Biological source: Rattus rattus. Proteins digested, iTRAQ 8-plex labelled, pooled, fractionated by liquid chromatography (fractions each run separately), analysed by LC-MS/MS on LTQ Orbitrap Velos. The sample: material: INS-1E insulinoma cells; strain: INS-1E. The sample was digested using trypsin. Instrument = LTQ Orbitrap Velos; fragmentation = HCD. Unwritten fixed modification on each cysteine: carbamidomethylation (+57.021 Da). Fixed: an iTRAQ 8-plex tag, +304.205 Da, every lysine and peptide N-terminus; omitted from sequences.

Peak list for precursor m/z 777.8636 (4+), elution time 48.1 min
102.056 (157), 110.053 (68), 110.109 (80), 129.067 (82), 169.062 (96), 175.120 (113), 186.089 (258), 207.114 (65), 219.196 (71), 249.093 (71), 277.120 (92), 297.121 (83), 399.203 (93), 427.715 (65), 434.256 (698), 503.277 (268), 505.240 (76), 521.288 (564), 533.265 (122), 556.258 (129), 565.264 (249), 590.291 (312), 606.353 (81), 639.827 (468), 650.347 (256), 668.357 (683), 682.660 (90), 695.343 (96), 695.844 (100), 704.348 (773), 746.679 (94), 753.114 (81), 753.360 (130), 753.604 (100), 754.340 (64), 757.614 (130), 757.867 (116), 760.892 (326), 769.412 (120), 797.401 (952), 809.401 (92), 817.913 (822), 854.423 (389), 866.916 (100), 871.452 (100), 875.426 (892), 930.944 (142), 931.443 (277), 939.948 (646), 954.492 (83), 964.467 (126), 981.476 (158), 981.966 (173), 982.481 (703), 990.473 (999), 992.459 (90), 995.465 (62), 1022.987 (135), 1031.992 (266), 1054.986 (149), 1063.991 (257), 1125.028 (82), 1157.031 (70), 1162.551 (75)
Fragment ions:
ion	m/z
y17 2+	990.473
b4	797.401
y15 2+	875.426
y14 2+	817.913
y12 2+	704.348
b6	982.481
b1	434.256
b3	668.357
y16 2+	939.948
b2	521.288
y11 2+	639.827
b5	854.423
y13 2+	760.892
y10 2+	590.291
y16-NH3 2+	931.443
b2-H2O	503.277
y18-CH4SO 2+	1031.992
internal GQ	186.089
y18 2+	1063.991
b3-H2O	650.347
y17-NH3 2+	981.966
y17-H2O 2+	981.476
imm. E	102.056
y18-H2O 2+	1054.986
y16-H2O 2+	930.944
b6-H2O	964.467
a4	769.412
y1	175.120
y15-NH3 2+	866.916
y12-NH3 2+	695.844
y12-H2O 2+	695.343
y14-NH3 2+	809.401
internal FE	277.120
a6	954.492
internal AG	129.067
y5	606.353
y8 2+	505.240
y10-NH3	1162.551
internal M(ox)T	249.093
Proposed peptide: ESFEGQM(ox)TEDNIEVGICNEAGFRR
How sure: 99%
Modified residues: oxidation on M7 | Elemental formula: C122[13C]7H202N37[15N]O47S2 | Mass error: +0.7 ppm | Protein match: Proteasome subunit alpha type-2 (Psma2, P17220) | Neutral mass: 3107.425 Da | Order not shown by the fragments: G15-I16, C17-E19, A20-R23